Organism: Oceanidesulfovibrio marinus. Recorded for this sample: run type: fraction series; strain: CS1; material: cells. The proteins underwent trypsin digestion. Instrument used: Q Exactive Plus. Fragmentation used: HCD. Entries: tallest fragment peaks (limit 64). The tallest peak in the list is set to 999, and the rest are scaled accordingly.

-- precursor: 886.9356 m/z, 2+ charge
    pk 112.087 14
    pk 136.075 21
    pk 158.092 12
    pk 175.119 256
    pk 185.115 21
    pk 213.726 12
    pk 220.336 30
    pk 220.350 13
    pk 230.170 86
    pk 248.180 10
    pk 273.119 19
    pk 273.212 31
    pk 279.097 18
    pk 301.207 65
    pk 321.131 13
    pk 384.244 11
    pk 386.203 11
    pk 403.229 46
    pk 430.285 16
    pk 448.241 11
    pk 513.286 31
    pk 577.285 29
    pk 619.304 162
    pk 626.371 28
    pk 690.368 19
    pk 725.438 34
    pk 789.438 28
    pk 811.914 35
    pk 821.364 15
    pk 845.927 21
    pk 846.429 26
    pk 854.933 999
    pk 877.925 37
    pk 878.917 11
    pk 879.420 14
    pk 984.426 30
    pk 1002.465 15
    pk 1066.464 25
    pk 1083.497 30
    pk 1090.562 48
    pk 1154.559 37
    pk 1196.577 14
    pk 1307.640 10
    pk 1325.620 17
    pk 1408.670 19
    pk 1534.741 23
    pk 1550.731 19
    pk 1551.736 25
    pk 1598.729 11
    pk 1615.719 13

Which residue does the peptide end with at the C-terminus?
The residue is arginine (R).

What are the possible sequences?
[+229.1629]-AM[+15.9949]EIVYSDSELDR
Certainty: confident
Also possible: none

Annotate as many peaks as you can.
112.09: imm(R-NH3), 136.08: imm(Y), 158.09: y_1-NH3, 175.12: y_1, 230.17: cleaved tag, 273.12: y_2-NH3, 273.21: a_1, 301.21: b_1, 384.24: b_2-CH4SO, 386.20: y_3-NH3, 403.23: y_3, 448.24: b_2, 513.29: b_3-CH4SO, 577.29: b_3, 619.30: y_5, 626.37: b_4-CH4SO, 690.37: b_4, 725.44: b_5-CH4SO, 789.44: b_5, 821.36: y_7, 854.93: p-CH4SO(2+), 877.93: p-H2O(2+), 984.43: y_8, 1066.46: y_9-NH3, 1083.50: y_9, 1090.56: b_8-CH4SO, 1154.56: b_8, 1196.58: y_10, 1325.62: y_11, 1534.74: b_12-CH4SO

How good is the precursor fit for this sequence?
A theoretical m/z of 886.9323 puts the error at +3.7 ppm.

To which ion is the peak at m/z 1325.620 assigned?
The peak at m/z 1325.620 belongs to y_11, i.e. the last 11 residues (EIVYSDSELDR), charge 1+.

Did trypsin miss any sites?
Missed cleavages: none.

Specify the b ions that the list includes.
b1, b2, b3, b4, b5 and b8.